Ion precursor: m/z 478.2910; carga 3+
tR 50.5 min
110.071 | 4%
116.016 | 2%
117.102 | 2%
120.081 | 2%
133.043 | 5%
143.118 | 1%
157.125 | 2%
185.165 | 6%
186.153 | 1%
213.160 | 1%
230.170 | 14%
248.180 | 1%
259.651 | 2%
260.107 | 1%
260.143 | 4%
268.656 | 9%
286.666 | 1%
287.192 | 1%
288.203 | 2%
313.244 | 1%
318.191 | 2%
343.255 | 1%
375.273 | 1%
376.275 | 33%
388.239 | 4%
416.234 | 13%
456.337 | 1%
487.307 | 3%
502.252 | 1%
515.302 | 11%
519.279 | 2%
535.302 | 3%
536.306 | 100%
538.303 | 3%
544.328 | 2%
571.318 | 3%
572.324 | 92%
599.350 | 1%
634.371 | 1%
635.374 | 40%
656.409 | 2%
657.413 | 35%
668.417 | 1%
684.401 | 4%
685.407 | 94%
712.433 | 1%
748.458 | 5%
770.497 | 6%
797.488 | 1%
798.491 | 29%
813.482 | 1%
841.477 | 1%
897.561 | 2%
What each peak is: y1 (376.275) | y2 (536.306) | y2++ (268.656) | y3 (635.374) | y3++ (318.191) | y4 (748.458) | b1 (287.192) | b2 (416.234) | b3 (515.302) | b4 (572.324) | b5 (685.407) | b6 (798.491) | b7 (897.561) | y2-NH3 (519.279) | y2-NH3++ (260.143) | a2 (388.239) | a3 (487.307) | a4 (544.328) | a5 (657.413) | a6 (770.497) | int(LV-CO) (185.165) | int(LV) (213.160) | int(VC(cam)) (260.107) | C(cam) immonium (133.043) | tag ion (230.170)
Rank 1: (tmt)-GEVGLLVC(cam)K(tmt) [very high]
PTMs: a TMT 6/10/11-plex tag on the N-terminus, carbamidomethylation on C8 and a TMT 6/10/11-plex tag on K9 | Chemical formula: C58[13C]8H115N13[15N]2O17S | Precursor error: -0.9 ppm | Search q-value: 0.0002 | Protein match: Long-chain fatty acid transport protein 2 (Slc27a2, O35488) | Position in protein: 420-428 | Measured neutral mass: 1431.851 Da | Order not fixed by the main ion series: none

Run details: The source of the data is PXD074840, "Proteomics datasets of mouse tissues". Sample from Mus musculus. Recorded for this sample: strain: C57BL/6N; sex: male and female mixed in TMT set. Enzyme used for proteolysis: trypsin. Run on Orbitrap Exploris 240, fragmented with HCD.